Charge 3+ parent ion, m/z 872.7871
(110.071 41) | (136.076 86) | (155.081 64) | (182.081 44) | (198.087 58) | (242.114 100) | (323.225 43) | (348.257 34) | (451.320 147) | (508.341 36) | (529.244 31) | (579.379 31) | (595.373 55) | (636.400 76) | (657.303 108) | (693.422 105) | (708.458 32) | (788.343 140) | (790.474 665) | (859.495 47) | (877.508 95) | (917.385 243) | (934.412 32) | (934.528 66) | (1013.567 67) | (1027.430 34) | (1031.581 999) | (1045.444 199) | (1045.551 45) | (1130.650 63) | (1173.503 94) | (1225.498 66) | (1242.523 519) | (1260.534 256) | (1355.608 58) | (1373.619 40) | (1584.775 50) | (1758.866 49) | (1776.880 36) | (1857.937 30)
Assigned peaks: 451.320 y1 | 579.379 y2 | 636.400 y3 | 693.422 y4 | 790.474 y5 | 877.508 y6 | 934.528 y7 | 1031.581 y8 | 1130.650 y9 | 529.244 b6 | 657.303 b7 | 788.343 b8 | 917.385 b9 | 1045.444 b10 | 1173.503 b11 | 1260.534 b12 | 1373.619 b13 | 859.495 y6-H2O | 1013.567 y8-H2O | 1027.430 b10-H2O | 1242.523 b12-H2O | 1355.608 b13-H2O | 155.081 PG internal | 242.114 PGS internal
Possible sequences:
* TPGMAAQMEQQSLLVPGSPGGQK[+304.2071], 0.99
Formula: C105[13C]7H187N29[15N]2O36S2; Mass error: +0.9 ppm; Explained intensity: 85%

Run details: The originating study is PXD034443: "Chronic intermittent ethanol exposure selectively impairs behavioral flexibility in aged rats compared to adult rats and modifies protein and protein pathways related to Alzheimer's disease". Taxonomy: Rattus norvegicus. Cleavage enzyme: trypsin. The spectra were recorded on Q Exactive HF.